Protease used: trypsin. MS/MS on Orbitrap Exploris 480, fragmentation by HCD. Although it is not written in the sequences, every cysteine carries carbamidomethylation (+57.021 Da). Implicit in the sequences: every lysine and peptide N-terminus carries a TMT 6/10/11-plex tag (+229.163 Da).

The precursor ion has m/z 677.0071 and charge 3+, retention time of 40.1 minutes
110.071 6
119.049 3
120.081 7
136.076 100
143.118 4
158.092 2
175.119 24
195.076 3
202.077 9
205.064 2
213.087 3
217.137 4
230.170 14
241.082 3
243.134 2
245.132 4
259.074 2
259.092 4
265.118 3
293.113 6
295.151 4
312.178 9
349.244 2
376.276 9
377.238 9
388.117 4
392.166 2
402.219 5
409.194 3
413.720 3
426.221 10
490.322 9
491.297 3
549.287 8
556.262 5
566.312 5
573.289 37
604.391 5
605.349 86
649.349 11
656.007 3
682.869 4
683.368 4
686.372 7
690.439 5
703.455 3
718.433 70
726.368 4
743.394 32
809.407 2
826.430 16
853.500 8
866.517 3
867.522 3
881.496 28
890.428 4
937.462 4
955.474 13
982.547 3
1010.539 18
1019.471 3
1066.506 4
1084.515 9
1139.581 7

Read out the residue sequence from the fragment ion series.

Precursor at m/z 677.0071 and 3+, hence neutral mass 2027.999 Da.

The y-ion series, read from the C-terminus, with a start of 19.018 (water plus a proton):
y1 175.119: +156.101 = R
y2 312.178: +137.059 = H
y3 426.221: +114.043 = N
y4 573.289: +147.068 = F
y5 686.372: +113.083 = L/I
y6 743.394: +57.022 = G
y7 890.428: +147.034 = M(+15.99)
y8 1019.471: +129.043 = E
From the last y ion to the whole peptide (MH+): 1009.54 = an unread stretch

Starting from a proton (1.007), the b series reads from the N-terminus:
b1 377.238: +376.231 = F with the terminal +229.16
b2 490.322: +113.084 = L/I
b3 605.349: +115.027 = D
b4 718.433: +113.084 = L/I
b5 881.496: +163.063 = Y
b6 1010.539: +129.043 = E
b7 1139.581: +129.042 = E

matched_peptide = FLDLYEEM(ox)GIFNHR; calculated_mass = 2027.998 Da. Note that the steps do not separate L from I.

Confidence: 0.99
Explained peaks: 110.071 -> immonium H; 120.081 -> immonium F; 136.076 -> immonium Y; 158.092 -> y1-NH3; 175.119 -> y1; 205.064 -> internal M(ox)G; 230.170 -> cleaved tag; 241.082 -> internal EE-H2O; 259.092 -> internal EE; 265.118 -> internal YE-CO; 293.113 -> internal YE; 295.151 -> y2-NH3; 312.178 -> y2; 349.244 -> a1; 377.238 -> b1; 409.194 -> y3-NH3; 426.221 -> y3; 490.322 -> b2; 556.262 -> y4-NH3; 573.289 -> y4; 605.349 -> b3; 686.372 -> y5; 690.439 -> a4; 718.433 -> b4; 726.368 -> y6-NH3; 743.394 -> y6; 826.430 -> y7-CH4SO; 853.500 -> a5; 881.496 -> b5; 890.428 -> y7; 955.474 -> y8-CH4SO; 982.547 -> a6; 1010.539 -> b6; 1019.471 -> y8; 1084.515 -> y9-CH4SO; 1139.581 -> b7